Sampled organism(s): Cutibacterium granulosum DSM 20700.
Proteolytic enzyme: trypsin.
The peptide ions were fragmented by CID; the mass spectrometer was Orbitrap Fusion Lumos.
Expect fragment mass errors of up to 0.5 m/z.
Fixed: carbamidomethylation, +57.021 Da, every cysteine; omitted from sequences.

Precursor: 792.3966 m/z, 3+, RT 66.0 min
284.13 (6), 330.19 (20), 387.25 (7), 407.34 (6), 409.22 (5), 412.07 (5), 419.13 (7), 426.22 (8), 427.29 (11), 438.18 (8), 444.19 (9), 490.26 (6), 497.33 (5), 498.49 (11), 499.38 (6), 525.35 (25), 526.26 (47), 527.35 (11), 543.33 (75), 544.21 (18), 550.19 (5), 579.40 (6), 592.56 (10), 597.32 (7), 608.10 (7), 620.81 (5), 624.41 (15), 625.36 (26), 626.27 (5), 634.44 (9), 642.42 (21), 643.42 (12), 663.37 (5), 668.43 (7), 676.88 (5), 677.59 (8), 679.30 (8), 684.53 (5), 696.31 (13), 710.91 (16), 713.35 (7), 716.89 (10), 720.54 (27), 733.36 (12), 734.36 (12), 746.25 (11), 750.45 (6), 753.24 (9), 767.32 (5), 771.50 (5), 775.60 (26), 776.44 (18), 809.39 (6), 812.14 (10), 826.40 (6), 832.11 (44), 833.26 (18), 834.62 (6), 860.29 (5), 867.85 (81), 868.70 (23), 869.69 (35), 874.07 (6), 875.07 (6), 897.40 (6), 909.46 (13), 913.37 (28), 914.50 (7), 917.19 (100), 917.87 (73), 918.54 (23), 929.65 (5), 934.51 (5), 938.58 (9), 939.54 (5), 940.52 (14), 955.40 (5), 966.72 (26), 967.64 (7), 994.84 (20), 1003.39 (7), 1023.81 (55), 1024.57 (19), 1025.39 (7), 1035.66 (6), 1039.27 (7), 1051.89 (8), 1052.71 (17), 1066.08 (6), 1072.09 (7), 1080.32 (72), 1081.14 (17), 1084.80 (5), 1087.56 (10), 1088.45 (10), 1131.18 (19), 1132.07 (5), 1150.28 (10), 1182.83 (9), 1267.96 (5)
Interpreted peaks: y14++ at 710.91; y15++ +E at 775.60; y16++ +L at 832.11; y17++ +A at 867.85; y18++ +V at 917.19; y19++ +V at 966.72; y20++ +N at 1023.81; y21++ +L at 1080.32; y21+++ at 720.54; b3+ +SEL at 330.19; b4+ +N at 444.19; b5+ +V at 543.33; b6+ +V at 642.42; b7+ +A at 713.35; b8+ +L at 826.40; b9+ +E at 955.40; b4-H2O+ at 426.22; b4-NH3+ at 427.29; b5-H2O+ at 525.35; b5-NH3+ at 526.26; b6-H2O+ at 624.41; b6-NH3+ at 625.36; b7-NH3+ at 696.31; b9-NH3+ at 938.58; b5-NH3+ 13C at 527.35; b5+ 13C at 544.21; b6-NH3+ 13C at 626.27; b9-NH3+ 13C at 939.54
Best match: SELNVVALESFSSAGDLVDHSAK
Reliability: fairly high
PTMs: none; Mass error: +1.2 ppm; Bond coverage: 8 of 22; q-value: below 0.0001; Organism: Cutibacterium granulosum; Observed mass: 2374.168 Da; Order not fixed by the main ion series: S1-E2, S10-K23